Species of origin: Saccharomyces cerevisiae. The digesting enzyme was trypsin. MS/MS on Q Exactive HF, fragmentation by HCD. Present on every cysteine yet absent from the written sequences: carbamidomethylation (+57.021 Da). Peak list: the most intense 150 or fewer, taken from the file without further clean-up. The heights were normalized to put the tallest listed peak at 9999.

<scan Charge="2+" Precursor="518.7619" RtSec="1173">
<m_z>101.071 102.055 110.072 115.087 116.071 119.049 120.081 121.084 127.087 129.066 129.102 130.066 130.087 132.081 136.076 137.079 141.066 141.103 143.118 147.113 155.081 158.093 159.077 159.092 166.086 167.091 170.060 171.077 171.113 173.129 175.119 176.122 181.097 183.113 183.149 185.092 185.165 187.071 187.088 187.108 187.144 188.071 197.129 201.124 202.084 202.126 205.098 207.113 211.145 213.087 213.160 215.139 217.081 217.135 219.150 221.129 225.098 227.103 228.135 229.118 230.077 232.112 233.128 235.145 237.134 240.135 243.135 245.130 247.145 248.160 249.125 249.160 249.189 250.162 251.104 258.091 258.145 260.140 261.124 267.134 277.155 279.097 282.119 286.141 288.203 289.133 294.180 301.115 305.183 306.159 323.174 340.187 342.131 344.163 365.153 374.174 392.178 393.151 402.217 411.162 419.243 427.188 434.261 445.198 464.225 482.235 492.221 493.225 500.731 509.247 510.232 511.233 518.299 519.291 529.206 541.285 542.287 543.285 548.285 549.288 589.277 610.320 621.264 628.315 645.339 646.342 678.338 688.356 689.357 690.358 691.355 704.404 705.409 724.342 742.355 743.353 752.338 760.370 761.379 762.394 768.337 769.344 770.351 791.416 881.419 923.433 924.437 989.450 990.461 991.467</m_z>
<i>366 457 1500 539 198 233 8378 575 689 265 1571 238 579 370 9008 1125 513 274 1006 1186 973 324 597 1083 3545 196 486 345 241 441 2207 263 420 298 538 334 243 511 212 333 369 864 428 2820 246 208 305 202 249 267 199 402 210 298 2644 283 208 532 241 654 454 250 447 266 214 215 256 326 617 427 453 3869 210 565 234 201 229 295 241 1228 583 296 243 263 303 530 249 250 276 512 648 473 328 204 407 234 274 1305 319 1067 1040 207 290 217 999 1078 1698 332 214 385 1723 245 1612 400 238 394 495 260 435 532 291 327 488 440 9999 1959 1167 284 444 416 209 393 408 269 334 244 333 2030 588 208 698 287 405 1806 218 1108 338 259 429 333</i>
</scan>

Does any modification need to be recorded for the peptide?
None.

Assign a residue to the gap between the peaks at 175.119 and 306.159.
Gap of 131.040 observed, consistent with residue mass 131.040 for methionine (M).

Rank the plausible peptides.
IYDPELMR (confidence 0.99)

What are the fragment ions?
y1 175.119
y2 306.159
y3 419.243
y4 548.285
y5 645.339
y5++ 323.174
y6 760.370
y7 923.433
b2 277.155
b3 392.178
y1-NH3 158.093
y2-NH3 289.133
y3-NH3 402.217
y5-NH3 628.315
y6-H2O 742.355
b3-H2O 374.174
a2 249.160
int(PEL) 340.187
int(DPE) 342.131
Imm-E 102.055
Imm-Y 136.076
Imm-Y isotope 137.079
y1 isotope 176.122
a2 isotope 250.162
y5 isotope 646.342
y6-H2O isotope 743.353
y6 isotope 761.379
y7 isotope 924.437

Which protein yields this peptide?
Leu/Val/Ile amino-acid permease (BAP2, P38084), residues 578 to 585.

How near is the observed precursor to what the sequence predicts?
The m/z calculates to 518.7602, so the error is +3.2 ppm.

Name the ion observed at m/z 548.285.
m/z 548.285 is identified as y4, representing the last 4 residues (ELMR), charge 1+.

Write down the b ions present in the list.
b2 and b3.